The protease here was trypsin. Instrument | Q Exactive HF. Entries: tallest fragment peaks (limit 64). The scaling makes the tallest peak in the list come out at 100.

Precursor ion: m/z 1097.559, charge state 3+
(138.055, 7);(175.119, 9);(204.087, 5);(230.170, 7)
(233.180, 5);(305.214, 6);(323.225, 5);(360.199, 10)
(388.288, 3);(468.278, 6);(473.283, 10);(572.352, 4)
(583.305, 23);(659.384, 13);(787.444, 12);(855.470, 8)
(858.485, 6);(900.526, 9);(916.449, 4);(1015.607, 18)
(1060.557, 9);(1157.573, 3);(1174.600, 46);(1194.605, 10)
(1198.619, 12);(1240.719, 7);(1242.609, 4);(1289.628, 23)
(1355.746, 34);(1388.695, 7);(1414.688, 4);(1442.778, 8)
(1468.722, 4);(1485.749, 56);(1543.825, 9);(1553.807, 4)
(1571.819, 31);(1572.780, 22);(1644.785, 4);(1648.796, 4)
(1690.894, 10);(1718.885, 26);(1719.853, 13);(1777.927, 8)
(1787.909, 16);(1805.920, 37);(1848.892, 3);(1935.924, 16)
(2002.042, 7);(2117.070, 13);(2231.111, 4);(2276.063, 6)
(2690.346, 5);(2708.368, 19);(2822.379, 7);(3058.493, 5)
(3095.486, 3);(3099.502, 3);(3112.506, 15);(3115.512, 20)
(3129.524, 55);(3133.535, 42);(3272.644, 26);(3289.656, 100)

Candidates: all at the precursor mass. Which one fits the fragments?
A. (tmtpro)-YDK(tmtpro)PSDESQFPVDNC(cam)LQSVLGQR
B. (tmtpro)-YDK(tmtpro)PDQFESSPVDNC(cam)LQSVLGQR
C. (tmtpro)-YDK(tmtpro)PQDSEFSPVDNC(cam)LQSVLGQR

It's C: (tmtpro)-YDK(tmtpro)PQDSEFSPVDNC(cam)LQSVLGQR.

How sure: near certain, 99%
Interpreted peaks: 175.119: y1, 305.214: tag ion, 360.199: y3, 468.278: b1, 473.283: y4, 572.352: y5, 583.305: b2, 659.384: y6, 787.444: y7, 900.526: y8, 1015.607: b3, 1060.557: y9, 1157.573: y10-NH3, 1174.600: y10, 1240.719: b5, 1289.628: y11, 1355.746: b6, 1388.695: y12, 1442.778: b7, 1468.722: y13-NH3, 1485.749: y13, 1543.825: a8, 1553.807: b8-H2O, 1571.819: b8, 1572.780: y14, 1690.894: a9, 1718.885: b9, 1719.853: y15, 1777.927: a10, 1787.909: b10-H2O, 1805.920: b10, 1848.892: y16, 1935.924: y17, 2002.042: b12, 2117.070: b13, 2231.111: b14, 2276.063: y20, 2690.346: y21-H2O, 2708.368: y21, 3099.502: b22-NH3